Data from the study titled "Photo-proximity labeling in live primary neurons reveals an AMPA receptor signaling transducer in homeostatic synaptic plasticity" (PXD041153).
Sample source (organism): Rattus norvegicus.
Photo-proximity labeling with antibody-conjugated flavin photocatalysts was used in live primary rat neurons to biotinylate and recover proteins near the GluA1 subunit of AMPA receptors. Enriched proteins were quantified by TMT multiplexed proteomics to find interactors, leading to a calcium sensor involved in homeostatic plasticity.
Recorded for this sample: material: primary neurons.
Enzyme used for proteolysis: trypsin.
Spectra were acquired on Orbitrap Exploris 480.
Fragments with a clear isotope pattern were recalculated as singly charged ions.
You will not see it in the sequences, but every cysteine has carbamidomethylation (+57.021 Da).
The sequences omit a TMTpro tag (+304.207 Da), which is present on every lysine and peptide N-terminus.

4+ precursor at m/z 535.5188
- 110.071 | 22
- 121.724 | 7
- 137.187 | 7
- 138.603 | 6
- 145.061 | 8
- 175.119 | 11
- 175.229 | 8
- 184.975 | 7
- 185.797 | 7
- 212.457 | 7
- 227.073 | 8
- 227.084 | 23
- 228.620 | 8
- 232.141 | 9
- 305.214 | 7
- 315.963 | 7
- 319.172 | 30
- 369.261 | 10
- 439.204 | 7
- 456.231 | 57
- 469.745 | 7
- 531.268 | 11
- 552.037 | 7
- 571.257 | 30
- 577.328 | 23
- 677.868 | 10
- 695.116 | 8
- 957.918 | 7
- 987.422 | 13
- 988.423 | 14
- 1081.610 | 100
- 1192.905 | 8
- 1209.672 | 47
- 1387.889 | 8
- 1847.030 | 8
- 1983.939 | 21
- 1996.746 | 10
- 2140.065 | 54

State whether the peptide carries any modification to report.
Negative.

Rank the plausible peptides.
KDDGGAGSGSQDHSGR
Posterior probability: 90%

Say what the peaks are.
110.071 imm. H
145.061 internal-GS
175.119 y1
228.620 y4²⁺
232.141 y2
305.214 tag ion
319.172 y3
369.261 b1²⁺
439.204 y4-NH3
456.231 y4
531.268 p-NH3⁴⁺
571.257 y5
987.422 y10
988.423 y10 isotope
1081.610 b5
1209.672 b7

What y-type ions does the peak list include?
y1, y2, y3, y4, y5 and y10.

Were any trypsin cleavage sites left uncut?
The chain stayed uncut after K1, which makes 1.

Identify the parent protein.
G patch domain containing 8 (Gpatch8, A0A8I6G8E6), residues 764 to 779 (shared; other genes: 1).

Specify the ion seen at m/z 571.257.
m/z 571.257 corresponds to y5, i.e. the last 5 residues (DHSGR), charge 1+.